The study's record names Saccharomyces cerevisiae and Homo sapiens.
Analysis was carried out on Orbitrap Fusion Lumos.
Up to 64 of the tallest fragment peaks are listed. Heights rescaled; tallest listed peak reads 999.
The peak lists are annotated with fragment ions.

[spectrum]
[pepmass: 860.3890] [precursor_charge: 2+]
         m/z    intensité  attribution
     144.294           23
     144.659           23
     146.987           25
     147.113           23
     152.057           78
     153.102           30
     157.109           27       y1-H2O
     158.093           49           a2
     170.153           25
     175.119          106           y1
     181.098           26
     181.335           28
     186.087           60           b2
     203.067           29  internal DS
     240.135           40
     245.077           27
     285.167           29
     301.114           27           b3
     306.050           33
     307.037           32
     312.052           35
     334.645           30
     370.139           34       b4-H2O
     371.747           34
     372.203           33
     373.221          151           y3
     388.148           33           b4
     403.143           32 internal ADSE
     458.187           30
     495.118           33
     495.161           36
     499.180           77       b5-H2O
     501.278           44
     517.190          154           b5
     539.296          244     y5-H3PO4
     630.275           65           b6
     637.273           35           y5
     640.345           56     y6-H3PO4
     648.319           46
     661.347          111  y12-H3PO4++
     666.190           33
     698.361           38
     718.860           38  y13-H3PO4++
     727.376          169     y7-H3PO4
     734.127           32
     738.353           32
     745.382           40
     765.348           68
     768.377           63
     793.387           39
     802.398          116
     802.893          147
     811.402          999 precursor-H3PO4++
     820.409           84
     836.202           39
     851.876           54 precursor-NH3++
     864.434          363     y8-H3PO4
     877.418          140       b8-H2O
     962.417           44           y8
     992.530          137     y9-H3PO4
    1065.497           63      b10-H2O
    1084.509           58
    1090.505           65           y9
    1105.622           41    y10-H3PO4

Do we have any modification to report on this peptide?
Yep: phosphorylation on S12.

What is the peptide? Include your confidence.
NADSEIKHSTPS(ph)PTR
Certainty: very high, 98%

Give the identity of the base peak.
m/z 811.402: precursor-H3PO4++, the whole peptide after loss of phosphoric acid.

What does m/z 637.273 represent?
Assignment for m/z 637.273: y5, i.e. the last 5 residues (PSPTR), charge 1+.

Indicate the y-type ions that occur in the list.
y1, y3, y5, y8 and y9.

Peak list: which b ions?
b2, b3, b4, b5 and b6.